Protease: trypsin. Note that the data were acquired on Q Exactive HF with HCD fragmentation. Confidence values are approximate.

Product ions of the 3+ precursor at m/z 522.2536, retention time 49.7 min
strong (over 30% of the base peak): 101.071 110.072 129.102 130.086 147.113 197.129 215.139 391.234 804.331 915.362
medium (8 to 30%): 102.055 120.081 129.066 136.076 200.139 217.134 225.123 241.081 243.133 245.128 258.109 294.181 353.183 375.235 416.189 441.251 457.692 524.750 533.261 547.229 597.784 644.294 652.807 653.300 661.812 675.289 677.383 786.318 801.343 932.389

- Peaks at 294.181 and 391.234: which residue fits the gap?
  Subtraction gives 97.053, which matches the residue mass of proline (P) (97.053).

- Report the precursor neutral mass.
  The neutral mass is 1563.739 Da, from (m/z − 1.00728) × 3.

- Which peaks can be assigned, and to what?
  y1	147.113
y2	294.181
y3	391.234
y9++	533.261
y10++	597.784
y11++	661.812
b2	243.133
y1-H2O	129.102
y1-NH3	130.086
y9-NH3++	524.750
y11-H2O++	652.807
y11-NH3++	653.300
b2-H2O	225.123
b3-H2O	353.183
a1	102.055
a2	215.139
PF-CO internal	217.134
PF internal	245.128
QE internal	258.109
SRGD internal	416.189
imm Q	101.071
imm F	120.081

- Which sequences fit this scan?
  ELQEQMSRGDPFK
Reliability: 0.99

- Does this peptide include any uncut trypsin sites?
  The missed-cleavage count is 1, with no cut after R8.

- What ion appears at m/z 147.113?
  Peak at m/z 147.113, assigned y1: the last residue (K), charge 1+.